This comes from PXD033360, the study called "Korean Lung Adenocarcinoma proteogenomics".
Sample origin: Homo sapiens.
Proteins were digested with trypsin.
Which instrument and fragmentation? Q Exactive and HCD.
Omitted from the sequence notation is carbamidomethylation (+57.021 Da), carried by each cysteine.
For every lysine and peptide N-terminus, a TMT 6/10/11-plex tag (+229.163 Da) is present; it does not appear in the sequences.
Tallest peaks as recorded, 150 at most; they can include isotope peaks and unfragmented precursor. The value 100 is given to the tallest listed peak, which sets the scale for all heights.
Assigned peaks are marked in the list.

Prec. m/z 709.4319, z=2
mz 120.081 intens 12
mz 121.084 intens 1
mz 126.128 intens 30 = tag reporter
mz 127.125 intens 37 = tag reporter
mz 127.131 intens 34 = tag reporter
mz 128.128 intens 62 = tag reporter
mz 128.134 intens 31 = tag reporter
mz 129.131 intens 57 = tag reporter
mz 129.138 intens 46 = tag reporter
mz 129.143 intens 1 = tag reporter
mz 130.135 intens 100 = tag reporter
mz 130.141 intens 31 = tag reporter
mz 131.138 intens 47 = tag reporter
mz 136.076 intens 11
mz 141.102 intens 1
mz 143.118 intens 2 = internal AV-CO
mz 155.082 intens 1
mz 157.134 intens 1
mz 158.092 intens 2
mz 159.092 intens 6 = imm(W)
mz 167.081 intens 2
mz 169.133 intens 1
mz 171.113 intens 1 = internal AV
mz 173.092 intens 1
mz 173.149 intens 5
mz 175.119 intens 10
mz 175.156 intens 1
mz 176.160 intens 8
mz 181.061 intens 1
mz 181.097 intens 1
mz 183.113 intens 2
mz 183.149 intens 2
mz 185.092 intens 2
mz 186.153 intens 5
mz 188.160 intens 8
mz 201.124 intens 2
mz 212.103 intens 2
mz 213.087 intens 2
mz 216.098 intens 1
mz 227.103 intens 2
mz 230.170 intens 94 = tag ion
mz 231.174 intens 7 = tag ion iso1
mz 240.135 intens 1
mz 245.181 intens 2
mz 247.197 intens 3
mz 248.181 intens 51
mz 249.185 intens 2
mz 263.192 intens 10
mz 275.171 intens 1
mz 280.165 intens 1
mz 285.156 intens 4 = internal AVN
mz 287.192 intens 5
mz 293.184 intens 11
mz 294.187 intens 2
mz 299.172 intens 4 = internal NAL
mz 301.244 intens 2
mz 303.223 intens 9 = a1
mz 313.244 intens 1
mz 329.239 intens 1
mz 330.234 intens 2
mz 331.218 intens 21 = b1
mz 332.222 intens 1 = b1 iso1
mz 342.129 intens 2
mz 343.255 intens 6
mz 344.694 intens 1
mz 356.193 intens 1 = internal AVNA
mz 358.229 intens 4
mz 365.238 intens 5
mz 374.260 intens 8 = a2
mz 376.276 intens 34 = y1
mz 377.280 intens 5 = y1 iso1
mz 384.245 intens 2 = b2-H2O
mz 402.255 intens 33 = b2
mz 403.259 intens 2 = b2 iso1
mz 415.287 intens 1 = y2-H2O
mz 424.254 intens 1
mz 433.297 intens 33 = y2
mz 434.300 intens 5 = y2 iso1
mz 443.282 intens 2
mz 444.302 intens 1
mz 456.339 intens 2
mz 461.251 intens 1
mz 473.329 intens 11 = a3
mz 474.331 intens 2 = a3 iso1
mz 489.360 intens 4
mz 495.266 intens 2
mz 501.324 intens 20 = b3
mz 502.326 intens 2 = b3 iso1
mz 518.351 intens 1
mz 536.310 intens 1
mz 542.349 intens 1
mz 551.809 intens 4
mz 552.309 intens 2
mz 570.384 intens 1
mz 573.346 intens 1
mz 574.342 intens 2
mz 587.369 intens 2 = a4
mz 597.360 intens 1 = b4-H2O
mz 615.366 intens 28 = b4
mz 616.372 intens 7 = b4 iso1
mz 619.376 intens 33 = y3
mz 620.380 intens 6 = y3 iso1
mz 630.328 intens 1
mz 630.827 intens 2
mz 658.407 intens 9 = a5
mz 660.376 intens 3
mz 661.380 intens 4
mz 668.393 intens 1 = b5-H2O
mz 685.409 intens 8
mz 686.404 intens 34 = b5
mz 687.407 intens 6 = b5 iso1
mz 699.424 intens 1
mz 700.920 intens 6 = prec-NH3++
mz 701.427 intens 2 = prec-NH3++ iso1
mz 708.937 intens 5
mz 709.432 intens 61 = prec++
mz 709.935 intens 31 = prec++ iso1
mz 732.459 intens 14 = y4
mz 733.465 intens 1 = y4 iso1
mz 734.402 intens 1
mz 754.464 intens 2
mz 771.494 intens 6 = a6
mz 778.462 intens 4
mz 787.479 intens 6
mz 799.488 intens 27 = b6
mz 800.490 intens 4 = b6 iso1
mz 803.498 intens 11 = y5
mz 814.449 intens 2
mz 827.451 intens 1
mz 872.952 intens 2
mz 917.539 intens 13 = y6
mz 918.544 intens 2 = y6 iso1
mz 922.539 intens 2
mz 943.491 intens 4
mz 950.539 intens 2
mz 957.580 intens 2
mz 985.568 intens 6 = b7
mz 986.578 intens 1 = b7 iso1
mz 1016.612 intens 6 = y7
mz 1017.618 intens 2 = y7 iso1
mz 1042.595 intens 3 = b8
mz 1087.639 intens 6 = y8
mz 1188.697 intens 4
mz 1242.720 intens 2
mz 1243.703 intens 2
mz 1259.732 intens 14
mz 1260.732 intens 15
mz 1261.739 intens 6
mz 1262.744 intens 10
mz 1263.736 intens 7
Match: TAVNALWGK, high
Modified residues: only the fixed ones | Theoretical neutral mass: 1416.8495 Da | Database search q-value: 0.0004 | Organism: Homo sapiens | Measured neutral mass: 1416.849 Da